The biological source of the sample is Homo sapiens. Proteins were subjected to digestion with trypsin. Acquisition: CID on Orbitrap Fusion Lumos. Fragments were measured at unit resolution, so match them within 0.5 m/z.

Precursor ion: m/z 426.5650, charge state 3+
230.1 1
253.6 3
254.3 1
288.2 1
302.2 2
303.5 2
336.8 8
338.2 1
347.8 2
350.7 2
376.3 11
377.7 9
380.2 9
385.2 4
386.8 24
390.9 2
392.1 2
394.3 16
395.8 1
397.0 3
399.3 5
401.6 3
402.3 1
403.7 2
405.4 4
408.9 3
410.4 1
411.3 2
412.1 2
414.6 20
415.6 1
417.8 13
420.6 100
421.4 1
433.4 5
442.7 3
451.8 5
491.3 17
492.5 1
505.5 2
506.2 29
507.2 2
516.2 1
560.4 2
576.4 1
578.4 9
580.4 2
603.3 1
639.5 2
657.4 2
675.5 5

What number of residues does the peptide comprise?
The peptide has 7 residues.

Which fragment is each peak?
prec-H2O^3	420.6
b2	506.2
y5^2	386.8
y2	491.3
b5^2	394.3
y1	376.3
y5-H2O^2	377.7
y3	578.4
y4	675.5
b5-H2O^2	385.2
b6-H2O^2	442.7
b4^2	350.7
b2 isotope	507.2
y2 isotope	492.5

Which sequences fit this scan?
[TMT6plex]-EM[Oxidation]PPSDK[TMT6plex] (prob. 0.99)

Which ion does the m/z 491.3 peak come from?
The ion at m/z 491.3 is y2, corresponding to the last 2 residues (DK), charge 1+.